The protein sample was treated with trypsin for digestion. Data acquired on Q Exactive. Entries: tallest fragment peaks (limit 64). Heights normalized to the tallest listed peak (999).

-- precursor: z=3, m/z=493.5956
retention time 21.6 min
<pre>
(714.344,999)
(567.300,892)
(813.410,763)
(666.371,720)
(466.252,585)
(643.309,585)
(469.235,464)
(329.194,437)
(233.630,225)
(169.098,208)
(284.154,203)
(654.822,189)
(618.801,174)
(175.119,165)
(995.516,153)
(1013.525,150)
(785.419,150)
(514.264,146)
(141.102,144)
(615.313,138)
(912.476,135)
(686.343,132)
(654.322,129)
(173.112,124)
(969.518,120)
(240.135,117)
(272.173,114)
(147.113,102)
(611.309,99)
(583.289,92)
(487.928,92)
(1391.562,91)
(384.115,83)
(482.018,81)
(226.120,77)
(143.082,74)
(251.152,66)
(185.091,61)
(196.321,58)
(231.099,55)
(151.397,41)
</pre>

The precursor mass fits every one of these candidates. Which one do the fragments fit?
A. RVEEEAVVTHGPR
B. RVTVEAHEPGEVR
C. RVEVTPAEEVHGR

Answer: A, RVEEEAVVTHGPR. How many b and y ions does each candidate match? 14 for A, 2 for B and 1 for C.

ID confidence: 0.99
Matched peaks:
* 175.119 = y1
* 272.173 = y2
* 329.194 = y3
* 466.252 = y4
* 233.630 = y4(2+)
* 567.300 = y5
* 284.154 = y5(2+)
* 666.371 = y6
* 514.264 = b4
* 643.309 = b5
* 714.344 = b6
* 813.410 = b7
* 912.476 = b8
* 1013.525 = b9
* 995.516 = b9-H2O
* 615.313 = a5
* 785.419 = a7